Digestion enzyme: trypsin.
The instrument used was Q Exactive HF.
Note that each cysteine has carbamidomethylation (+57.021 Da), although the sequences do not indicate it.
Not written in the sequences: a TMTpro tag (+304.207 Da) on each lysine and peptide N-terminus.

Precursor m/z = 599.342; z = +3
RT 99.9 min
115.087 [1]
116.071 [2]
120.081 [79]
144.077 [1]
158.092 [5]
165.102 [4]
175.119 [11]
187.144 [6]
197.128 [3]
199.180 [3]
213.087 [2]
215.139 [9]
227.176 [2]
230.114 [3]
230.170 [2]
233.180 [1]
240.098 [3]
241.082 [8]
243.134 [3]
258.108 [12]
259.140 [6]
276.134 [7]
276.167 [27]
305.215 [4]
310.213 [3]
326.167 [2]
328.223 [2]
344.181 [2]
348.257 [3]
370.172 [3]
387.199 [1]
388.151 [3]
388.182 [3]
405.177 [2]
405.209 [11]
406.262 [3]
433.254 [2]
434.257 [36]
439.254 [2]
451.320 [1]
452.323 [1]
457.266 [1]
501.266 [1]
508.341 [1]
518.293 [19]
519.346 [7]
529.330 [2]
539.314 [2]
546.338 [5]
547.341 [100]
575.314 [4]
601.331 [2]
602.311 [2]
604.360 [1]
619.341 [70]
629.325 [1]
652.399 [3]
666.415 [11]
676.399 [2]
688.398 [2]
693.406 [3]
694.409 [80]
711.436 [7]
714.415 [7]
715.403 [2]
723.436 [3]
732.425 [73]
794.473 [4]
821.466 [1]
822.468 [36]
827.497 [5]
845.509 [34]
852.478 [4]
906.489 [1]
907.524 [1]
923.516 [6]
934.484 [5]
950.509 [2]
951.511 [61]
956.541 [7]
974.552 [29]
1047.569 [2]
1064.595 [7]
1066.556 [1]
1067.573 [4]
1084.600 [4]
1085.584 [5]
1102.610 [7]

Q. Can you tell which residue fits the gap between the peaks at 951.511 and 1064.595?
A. The gap equals 113.084 and corresponds to leucine or isoleucine (L/I), which has a residue mass of 113.084.

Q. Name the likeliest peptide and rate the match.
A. ELFQELLTLETR
Reliability: 99%

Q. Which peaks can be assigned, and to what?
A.
  547.341 b2
  694.409 b3
  120.081 imm. F
  732.425 y6
  619.341 y5
  951.511 b5
  434.257 b1
  822.468 b4
  845.509 y7
  974.552 y8
  276.167 y2
  518.293 y4
  258.108 QE internal
  405.209 y3
  666.415 a3
  175.119 y1
  215.139 LT internal
  519.346 a2
  1064.595 b6
  1102.610 y9
  276.134 FQ internal
  956.541 y8-H2O
  714.415 y6-H2O
  923.516 a5
  259.140 y2-NH3
  187.144 LT-CO internal
  1085.584 y9-NH3
  934.484 b5-NH3
  827.497 y7-H2O
  158.092 y1-NH3
  794.473 a4
  305.215 cleaved tag
  1084.600 y9-H2O
  243.134 EL internal
  197.128 LT-H2O internal
  240.098 QE-H2O internal
  310.213 LLT-H2O internal
  230.114 QE-CO internal
  199.180 LL-CO internal
  406.262 a1
  388.182 y3-NH3
  601.331 y5-H2O
  344.181 TLE internal
  715.403 y6-NH3
  1047.569 b6-NH3
  405.177 FQE internal
  328.223 LLT internal
  529.330 b2-H2O
  602.311 y5-NH3
  227.176 LL internal
  676.399 b3-H2O
  501.266 y4-NH3
  457.266 ELLT internal
  387.199 y3-H2O

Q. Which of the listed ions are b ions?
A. b1, b2, b3, b4, b5 and b6.

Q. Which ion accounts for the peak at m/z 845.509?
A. Peak at m/z 845.509, assigned y7: the last 7 residues (LLTLETR), charge 1+.

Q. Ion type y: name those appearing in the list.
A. y1, y2, y3, y4, y5, y6, y7, y8 and y9.